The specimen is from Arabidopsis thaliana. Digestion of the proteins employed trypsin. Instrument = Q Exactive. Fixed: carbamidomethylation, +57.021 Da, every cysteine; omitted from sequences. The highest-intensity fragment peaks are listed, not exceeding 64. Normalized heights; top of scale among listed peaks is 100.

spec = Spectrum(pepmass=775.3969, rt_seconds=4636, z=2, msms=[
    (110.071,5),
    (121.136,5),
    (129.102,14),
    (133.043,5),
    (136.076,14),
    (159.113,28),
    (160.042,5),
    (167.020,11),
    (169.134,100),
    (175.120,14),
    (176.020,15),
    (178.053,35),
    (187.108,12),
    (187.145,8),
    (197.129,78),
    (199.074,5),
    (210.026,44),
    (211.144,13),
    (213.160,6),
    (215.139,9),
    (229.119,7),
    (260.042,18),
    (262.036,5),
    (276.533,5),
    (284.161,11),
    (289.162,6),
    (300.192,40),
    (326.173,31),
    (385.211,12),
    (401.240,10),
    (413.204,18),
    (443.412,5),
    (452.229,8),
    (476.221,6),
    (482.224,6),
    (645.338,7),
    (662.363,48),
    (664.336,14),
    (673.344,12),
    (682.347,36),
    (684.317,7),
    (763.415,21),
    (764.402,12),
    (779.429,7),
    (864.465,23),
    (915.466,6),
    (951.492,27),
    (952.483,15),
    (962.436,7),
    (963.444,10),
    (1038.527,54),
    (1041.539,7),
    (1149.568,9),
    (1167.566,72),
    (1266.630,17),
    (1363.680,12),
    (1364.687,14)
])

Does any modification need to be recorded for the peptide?
No reportable modification.

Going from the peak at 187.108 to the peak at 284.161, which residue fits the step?
They sit 97.053 apart, and that matches proline (P) (residue mass 97.053).

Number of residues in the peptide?
Residues: 14.

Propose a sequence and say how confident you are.
SVPVESSTTPLYNR
Assignment confidence: 99%
Other contenders: -

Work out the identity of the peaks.
y(1): 175.120
y(2): 289.162
y(3): 452.229
y(5): 662.363
y(6): 763.415
y(7): 864.465
y(8): 951.492
y(9): 1038.527
y(10): 1167.566
y(11): 1266.630
y(12): 1363.680
y(12) 2+: 682.347
b(2): 187.108
b(3): 284.161
y(5)-NH3: 645.338
y(10)-H2O: 1149.568
y(12)-H2O 2+: 673.344
a(2): 159.113
int. VP-CO: 169.134
int. VP: 197.129
int. PL: 211.144
int. VE: 229.119
int. PVE: 326.173
int. PVES: 413.204
imm Y: 136.076
y(12) M+1: 1364.687

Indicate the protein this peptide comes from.
(thale cress) hypothetical protein (AT9943_LOCUS4842, A0A7G2E388), residues 169 to 182; the same sequence is also encoded elsewhere (other genes: 5).

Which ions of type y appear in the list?
y1, y2, y3, y5, y6, y7, y8, y9, y10, y11 and y12.

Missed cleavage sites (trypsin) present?
No, none.

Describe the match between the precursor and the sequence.
Calculation gives m/z 775.3965, hence an error of +0.6 ppm.